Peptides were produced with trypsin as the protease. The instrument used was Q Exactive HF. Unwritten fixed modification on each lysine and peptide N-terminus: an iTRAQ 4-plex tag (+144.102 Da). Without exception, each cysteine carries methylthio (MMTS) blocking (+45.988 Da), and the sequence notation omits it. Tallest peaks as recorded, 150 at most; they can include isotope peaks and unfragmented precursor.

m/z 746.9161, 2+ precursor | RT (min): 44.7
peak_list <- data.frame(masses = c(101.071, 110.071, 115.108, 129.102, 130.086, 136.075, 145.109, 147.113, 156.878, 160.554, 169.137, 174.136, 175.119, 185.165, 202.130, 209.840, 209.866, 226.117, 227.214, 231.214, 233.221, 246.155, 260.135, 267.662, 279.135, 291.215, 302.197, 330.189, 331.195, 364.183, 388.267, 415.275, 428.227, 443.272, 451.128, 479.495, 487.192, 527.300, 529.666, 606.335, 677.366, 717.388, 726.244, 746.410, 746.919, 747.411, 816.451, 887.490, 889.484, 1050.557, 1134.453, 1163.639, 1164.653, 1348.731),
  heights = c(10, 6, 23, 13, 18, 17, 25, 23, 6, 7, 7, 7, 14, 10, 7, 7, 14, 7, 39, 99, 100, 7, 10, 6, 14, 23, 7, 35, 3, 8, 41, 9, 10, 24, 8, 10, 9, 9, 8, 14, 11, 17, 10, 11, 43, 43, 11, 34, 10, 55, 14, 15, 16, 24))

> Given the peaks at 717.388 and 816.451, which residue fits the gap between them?
The gap amounts to 99.063; the matching residue is valine (V) at residue mass 99.068.

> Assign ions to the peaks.
1050.557,y9
746.919,precursor²⁺
330.189,b2
887.490,y8
145.109,tag ion
443.272,b3
115.108,reporter
136.075,immonium Y
717.388,y6
1163.639,y10
606.335,b4
175.119,y1
816.451,y7
677.366,b5
101.071,immonium Q
415.275,a3
302.197,a2
246.155,y2
174.136,a1
202.130,b1
331.195,b2+i

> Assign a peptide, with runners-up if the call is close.
GQIYAVLTEQAR
Confidence: 99%
Other candidates: -